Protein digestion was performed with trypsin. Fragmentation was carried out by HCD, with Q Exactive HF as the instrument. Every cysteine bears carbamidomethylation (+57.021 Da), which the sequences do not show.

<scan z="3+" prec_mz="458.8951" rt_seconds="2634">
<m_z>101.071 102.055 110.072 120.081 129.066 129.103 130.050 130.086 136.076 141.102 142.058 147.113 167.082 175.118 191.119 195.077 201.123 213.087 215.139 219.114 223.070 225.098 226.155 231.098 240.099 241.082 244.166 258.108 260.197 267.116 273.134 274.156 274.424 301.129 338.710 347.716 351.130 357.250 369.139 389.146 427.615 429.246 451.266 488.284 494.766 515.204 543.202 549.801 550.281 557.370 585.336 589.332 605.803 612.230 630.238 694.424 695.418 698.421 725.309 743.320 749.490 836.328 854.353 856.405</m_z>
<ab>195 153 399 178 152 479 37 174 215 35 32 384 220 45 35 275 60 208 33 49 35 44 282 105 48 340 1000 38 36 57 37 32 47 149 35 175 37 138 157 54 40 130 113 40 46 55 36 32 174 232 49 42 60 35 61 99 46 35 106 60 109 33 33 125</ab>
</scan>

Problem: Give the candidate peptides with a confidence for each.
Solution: EEQMYHSILPK (99%)

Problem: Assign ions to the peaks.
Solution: 244.166 (y2), 129.103 (y1-18), 110.072 (Imm-H), 147.113 (y1), 241.082 (b2-18), 226.155 (y2-18), 557.370 (y5), 136.076 (Imm-Y), 101.071 (Imm-Q), 347.716 (y6^2+), 130.086 (y1-17), 550.281 (y9-17^2+), 369.139 (b3-18), 102.055 (a1), 301.129 (internal YH), 357.250 (y3), 429.246 (y7^2+), 451.266 (internal HSIL), 231.098 (a2), 694.424 (y6), 201.123 (internal SI), 389.146 (internal EQM), 240.099 (internal EQ-18), 494.766 (y8^2+), 225.098 (internal HS), 258.108 (internal EQ), 273.134 (internal YH-28), 338.710 (y6-18^2+)

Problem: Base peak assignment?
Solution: m/z 244.166 = y2; the last 2 residues (PK), charge 1+.

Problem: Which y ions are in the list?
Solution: y1, y2, y3, y5, y6, y7 and y8.

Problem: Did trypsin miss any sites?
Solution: No missed sites.

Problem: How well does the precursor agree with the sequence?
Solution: Taking 458.8956 as the calculated m/z, the error equals -1.1 ppm.